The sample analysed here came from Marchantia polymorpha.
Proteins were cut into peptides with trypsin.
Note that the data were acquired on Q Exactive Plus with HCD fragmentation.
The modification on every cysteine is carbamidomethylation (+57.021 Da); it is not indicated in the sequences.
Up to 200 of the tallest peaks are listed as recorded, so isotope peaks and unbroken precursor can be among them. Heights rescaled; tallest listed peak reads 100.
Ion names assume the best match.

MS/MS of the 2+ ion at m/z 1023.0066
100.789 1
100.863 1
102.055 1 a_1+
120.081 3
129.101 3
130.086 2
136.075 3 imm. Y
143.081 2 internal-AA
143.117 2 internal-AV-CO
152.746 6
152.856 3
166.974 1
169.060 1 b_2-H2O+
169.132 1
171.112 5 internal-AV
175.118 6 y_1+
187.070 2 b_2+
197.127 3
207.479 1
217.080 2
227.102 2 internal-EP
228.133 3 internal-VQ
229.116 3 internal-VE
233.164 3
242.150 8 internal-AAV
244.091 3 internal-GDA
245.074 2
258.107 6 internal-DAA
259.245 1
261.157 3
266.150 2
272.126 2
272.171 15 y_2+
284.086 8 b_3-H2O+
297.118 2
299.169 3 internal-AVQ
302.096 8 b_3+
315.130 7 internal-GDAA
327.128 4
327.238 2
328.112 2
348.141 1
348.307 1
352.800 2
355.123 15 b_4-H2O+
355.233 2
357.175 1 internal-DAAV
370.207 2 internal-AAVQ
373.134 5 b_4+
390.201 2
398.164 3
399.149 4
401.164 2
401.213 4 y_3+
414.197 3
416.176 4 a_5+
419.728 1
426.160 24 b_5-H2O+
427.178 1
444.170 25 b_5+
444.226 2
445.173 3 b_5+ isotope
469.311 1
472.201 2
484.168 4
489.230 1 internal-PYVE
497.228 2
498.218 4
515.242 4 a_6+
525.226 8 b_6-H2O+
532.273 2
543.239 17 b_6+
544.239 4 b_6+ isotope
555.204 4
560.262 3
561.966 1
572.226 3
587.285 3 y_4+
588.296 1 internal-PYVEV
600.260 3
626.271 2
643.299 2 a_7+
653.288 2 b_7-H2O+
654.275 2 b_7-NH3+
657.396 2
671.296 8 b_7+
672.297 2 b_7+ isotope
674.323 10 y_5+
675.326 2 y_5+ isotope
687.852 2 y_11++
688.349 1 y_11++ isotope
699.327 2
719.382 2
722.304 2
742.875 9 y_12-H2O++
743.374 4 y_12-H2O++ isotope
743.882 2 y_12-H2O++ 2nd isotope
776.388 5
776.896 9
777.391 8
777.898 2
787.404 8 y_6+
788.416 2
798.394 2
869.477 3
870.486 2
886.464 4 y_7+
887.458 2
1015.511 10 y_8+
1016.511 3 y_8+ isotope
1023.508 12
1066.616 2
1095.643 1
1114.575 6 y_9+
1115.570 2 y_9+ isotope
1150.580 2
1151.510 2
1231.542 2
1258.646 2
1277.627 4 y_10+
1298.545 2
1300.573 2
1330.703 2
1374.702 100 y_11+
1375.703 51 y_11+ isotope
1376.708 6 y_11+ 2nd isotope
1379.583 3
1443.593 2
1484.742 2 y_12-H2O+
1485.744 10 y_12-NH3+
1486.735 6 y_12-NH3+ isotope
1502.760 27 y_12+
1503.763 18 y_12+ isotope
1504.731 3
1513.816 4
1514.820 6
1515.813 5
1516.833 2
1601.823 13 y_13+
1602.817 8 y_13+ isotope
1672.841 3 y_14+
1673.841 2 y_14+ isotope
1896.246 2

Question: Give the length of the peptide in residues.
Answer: Residues: 18.

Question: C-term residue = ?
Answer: It is arginine (R).

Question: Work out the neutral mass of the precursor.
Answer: With 1.00728 as the proton mass, (m/z − 1.00728) × 2 = 2043.999 Da.

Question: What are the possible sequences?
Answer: EGDAAVQPYVEVLSWEPR [near certain, 99%]

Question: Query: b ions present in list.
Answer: b2, b3, b4, b5, b6 and b7.

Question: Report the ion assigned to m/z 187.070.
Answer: At m/z 187.070 the ion is b_2+, which denotes the first 2 residues (EG), charge 1+.

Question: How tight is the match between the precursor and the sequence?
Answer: Referenced to the computed m/z of 1023.0024, the error is +4.1 ppm.